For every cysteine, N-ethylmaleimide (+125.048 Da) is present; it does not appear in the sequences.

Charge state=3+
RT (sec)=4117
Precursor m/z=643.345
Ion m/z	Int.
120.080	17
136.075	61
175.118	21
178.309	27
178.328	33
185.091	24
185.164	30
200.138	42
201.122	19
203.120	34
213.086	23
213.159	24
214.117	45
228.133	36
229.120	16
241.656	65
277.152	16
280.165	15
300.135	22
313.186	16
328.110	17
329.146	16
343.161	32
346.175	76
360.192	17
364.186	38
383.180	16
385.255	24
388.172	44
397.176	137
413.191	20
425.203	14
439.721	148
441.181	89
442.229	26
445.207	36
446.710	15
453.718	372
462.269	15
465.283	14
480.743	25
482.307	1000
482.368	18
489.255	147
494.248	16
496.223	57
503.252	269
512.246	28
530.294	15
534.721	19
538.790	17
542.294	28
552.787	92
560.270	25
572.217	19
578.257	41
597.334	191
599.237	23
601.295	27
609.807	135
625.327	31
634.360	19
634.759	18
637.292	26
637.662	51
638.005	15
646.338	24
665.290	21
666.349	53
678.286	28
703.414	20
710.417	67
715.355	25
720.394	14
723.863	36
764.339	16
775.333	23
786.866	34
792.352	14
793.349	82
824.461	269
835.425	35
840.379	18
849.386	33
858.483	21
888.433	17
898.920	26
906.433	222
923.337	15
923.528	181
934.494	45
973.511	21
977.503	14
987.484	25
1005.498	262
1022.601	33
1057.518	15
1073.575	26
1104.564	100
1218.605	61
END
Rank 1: PDDIHSQLVVNIDPPIR [99%]
Modifications: none | Calculated mass: 1927.0163 Da | Matched intensity: 73%
Peak assignments: y1 (175.118), y3 (385.255), y4 (482.307), y4^2+ (241.656), y5 (597.334), y6 (710.417), y7 (824.461), y8 (923.528), y8^2+ (462.269), y9 (1022.601), b2 (213.086), b3 (328.110), b5 (578.257), b6 (665.290), b7 (793.349), b7^2+ (397.176), b8 (906.433), b8^2+ (453.718), b9 (1005.498), b9^2+ (503.252), b10 (1104.564), b10^2+ (552.787), b11 (1218.605), b11^2+ (609.807), b12^2+ (666.349), b13^2+ (723.863), y4-NH3 (465.283), b7-H2O (775.333), b7-H2O^2+ (388.172), b8-NH3^2+ (445.207), b9-H2O (987.484), b9-H2O^2+ (494.248), b11-NH3^2+ (601.295), b13-NH3^2+ (715.355), a2 (185.091), a6 (637.292), a9 (977.503), int(LV-CO) (185.164), int(NI-CO) (200.138), int(DI-CO) (201.122), int(LV) (213.159), int(VN) (214.117), int(NI) (228.133), int(DI) (229.120), int(VVN) (313.186), int(NID) (343.161), int(VNID) (442.229)

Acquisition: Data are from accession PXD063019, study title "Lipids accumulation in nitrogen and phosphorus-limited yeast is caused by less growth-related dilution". Species listed for the study: Yarrowia lipolytica and Rhodotorula toruloides. Sample details: strain: IFO0880; material: cells; method: label-free data-dependent acquisition, Orbitrap Fusion Lumos. Enzymatic digestion was performed using trypsin. Dissociation method: HCD.